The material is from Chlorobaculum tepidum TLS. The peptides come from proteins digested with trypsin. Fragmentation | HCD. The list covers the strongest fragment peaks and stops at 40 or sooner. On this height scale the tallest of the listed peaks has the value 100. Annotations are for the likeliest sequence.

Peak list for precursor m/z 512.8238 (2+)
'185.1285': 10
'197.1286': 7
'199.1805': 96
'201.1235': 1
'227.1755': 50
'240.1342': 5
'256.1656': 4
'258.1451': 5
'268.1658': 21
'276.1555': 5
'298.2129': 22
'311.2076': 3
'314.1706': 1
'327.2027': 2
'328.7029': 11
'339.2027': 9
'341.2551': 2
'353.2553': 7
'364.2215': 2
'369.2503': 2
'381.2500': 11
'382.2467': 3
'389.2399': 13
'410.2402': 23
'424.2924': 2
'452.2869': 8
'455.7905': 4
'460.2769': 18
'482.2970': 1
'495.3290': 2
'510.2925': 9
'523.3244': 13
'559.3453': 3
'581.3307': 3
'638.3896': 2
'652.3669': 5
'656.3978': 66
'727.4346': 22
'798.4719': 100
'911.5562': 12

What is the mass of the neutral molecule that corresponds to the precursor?
It comes to 1023.633 Da, via (m/z − 1.00728) × 2.

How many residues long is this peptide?
A total of 10 residues.

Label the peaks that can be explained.
185.1285,int. LA
197.1286,int. PV
199.1805,a2
227.1755,b2
240.1342,int. AAP
256.1656,int. LAA
258.1451,y2-H2O
268.1658,int. APV
276.1555,y2
298.2129,b3
314.1706,int. AIE
328.7029,y6 2+
339.2027,int. AAPV
341.2551,a4
364.2215,y7 2+
369.2503,b4
381.2500,int. PVAI
389.2399,y3
460.2769,y4
510.2925,int. PVAIE
559.3453,y5
638.3896,y6-H2O
656.3978,y6
727.4346,y7
798.4719,y8
911.5562,y9

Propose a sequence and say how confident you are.
LLAAPVAIEK, 99%

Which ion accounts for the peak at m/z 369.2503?
The signal at m/z 369.2503 is annotated b4: the first 4 residues (LLAA), charge 1+.

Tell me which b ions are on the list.
b2, b3 and b4.

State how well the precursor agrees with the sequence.
The error is +0.2 ppm relative to the theoretical m/z of 512.8237.

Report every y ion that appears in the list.
y2, y3, y4, y5, y6, y7, y8 and y9.